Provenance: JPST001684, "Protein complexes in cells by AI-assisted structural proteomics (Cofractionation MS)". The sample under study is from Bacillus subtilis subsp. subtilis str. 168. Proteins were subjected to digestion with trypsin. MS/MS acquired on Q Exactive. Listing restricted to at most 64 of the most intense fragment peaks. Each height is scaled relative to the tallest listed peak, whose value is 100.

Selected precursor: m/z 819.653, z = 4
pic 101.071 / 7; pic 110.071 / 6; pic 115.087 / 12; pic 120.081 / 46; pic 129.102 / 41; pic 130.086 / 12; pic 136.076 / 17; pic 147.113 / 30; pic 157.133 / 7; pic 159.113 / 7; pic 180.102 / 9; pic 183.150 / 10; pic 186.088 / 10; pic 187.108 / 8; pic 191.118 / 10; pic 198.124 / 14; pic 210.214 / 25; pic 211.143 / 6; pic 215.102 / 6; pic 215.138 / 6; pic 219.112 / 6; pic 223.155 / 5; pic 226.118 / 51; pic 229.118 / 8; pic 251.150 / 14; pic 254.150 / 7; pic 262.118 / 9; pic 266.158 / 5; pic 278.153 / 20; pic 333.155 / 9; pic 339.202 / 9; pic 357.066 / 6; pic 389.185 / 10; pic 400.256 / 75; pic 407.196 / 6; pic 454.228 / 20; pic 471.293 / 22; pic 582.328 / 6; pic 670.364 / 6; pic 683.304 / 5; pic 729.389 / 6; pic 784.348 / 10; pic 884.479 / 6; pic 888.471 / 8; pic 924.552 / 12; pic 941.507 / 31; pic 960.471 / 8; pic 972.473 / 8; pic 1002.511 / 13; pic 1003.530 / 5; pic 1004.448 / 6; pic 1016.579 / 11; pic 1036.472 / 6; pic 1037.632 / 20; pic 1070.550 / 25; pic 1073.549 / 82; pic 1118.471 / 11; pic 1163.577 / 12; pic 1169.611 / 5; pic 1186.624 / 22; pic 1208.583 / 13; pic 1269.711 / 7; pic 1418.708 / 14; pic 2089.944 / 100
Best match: KHYQIAFNAIPQIDKFQDNGYTFEEMK (confident, 99%)
Elemental formula: C150H219N37O44S | Backbone bonds with an ion: 14 of 26 | Protein match: Aspartate-semialdehyde dehydrogenase (asd, Q04797) | Protein positions: 195-221 | Order not shown by the fragments: K1-H2, Y3-I5, A6-F7, P11-K15, F16-D18, G20-Y21, F23-E24
Labelled peaks:
pic 101.071 / 7 (immonium Q); pic 110.071 / 6 (immonium H); pic 115.087 / 12 (unassigned); pic 120.081 / 46 (immonium F); pic 129.102 / 41 (y1-H2O); pic 130.086 / 12 (y1-NH3); pic 136.076 / 17 (immonium Y); pic 147.113 / 30 (y1); pic 157.133 / 7 (unassigned); pic 159.113 / 7 (unassigned); pic 180.102 / 9 (unassigned); pic 183.150 / 10 (IP-CO internal); pic 186.088 / 10 (NA internal); pic 187.108 / 8 (unassigned); pic 191.118 / 10 (AF-CO internal); pic 198.124 / 14 (PQ-CO internal); pic 210.214 / 25 (unassigned); pic 211.143 / 6 (IP internal); pic 215.102 / 6 (unassigned); pic 215.138 / 6 (unassigned); pic 219.112 / 6 (AF internal); pic 223.155 / 5 (unassigned); pic 226.118 / 51 (PQ internal); pic 229.118 / 8 (ID internal); pic 251.150 / 14 (unassigned); pic 254.150 / 7 (unassigned); pic 262.118 / 9 (FN internal); pic 266.158 / 5 (b2); pic 278.153 / 20 (y2); pic 333.155 / 9 (y5-H2O++); pic 339.202 / 9 (IPQ internal); pic 357.066 / 6 (unassigned); pic 389.185 / 10 (y3-H2O); pic 400.256 / 75 (unassigned); pic 407.196 / 6 (y3); pic 454.228 / 20 (PQID internal); pic 471.293 / 22 (unassigned); pic 582.328 / 6 (unassigned); pic 670.364 / 6 (b5); pic 683.304 / 5 (y5); pic 729.389 / 6 (PQIDKF internal); pic 784.348 / 10 (y6); pic 884.479 / 6 (b15++); pic 888.471 / 8 (b7); pic 924.552 / 12 (unassigned); pic 941.507 / 31 (unassigned); pic 960.471 / 8 (unassigned); pic 972.473 / 8 (unassigned); pic 1002.511 / 13 (b8); pic 1003.530 / 5 (unassigned); pic 1004.448 / 6 (y8); pic 1016.579 / 11 (unassigned); pic 1036.472 / 6 (y17-H2O++); pic 1037.632 / 20 (unassigned); pic 1070.550 / 25 (b18-H2O++); pic 1073.549 / 82 (b9); pic 1118.471 / 11 (y9); pic 1163.577 / 12 (unassigned); pic 1169.611 / 5 (b10-NH3); pic 1186.624 / 22 (b10); pic 1208.583 / 13 (unassigned); pic 1269.711 / 7 (unassigned); pic 1418.708 / 14 (unassigned); pic 2089.944 / 100 (y17)